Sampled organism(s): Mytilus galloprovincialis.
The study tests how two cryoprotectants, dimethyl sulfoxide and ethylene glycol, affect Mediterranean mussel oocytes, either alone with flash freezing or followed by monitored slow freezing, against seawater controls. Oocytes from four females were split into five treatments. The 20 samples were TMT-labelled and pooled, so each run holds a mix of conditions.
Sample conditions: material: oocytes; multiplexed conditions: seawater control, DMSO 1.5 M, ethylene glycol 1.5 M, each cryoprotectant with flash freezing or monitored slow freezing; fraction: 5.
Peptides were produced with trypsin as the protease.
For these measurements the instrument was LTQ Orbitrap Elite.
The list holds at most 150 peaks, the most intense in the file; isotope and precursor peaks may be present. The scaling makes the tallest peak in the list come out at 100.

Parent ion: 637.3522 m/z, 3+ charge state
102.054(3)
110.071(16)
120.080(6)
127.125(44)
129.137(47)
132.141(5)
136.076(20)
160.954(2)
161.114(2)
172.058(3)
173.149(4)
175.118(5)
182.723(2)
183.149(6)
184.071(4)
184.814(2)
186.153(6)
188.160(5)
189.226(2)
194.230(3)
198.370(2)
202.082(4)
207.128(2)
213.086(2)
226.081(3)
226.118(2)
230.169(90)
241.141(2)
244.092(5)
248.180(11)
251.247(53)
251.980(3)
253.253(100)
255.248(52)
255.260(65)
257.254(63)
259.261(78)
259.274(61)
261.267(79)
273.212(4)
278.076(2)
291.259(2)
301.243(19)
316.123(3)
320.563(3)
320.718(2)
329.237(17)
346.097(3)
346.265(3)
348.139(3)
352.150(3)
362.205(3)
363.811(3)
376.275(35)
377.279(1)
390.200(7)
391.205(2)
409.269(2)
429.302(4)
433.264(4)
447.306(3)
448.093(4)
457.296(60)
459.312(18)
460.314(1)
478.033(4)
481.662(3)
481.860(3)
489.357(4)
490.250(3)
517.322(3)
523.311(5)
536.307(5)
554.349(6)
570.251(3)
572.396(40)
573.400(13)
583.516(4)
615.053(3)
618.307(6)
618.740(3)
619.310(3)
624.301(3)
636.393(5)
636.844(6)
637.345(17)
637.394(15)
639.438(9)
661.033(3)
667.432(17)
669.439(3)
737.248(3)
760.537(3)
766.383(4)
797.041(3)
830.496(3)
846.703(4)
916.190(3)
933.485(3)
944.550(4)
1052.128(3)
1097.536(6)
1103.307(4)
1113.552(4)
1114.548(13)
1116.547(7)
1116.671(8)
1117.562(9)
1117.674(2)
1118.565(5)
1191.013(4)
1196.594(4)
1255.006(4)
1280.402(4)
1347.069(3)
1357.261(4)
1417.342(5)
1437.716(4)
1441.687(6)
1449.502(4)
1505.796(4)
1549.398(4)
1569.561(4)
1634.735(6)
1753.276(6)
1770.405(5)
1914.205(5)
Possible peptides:
  [TMT6plex]-VQPIYGGSNEIM[Oxidation]K[TMT6plex], 0.99
Mass error: -1.9 ppm | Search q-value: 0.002 | Protein: Long-chain-acyl-CoA dehydrogenase (MGAL_10B011038, A0A8B6FHR5) | Species: Mytilus galloprovincialis | Order not shown by the fragments: G6-I11
Ions assigned:
  230.169 tag ion
  457.296 b2
  129.137 reporter
  127.125 reporter
  572.396 y3-CH4SO
  376.275 y1
  136.076 immonium Y
  301.243 a1
  459.312 y2-CH4SO
  329.237 b1
  667.432 b4
  573.400 y3-CH4SO M+1
  639.438 a4
  554.349 b3
  523.311 y2
  429.302 a2
  830.496 b5
  102.054 immonium E
  377.279 y1 M+1
  460.314 y2-CH4SO M+1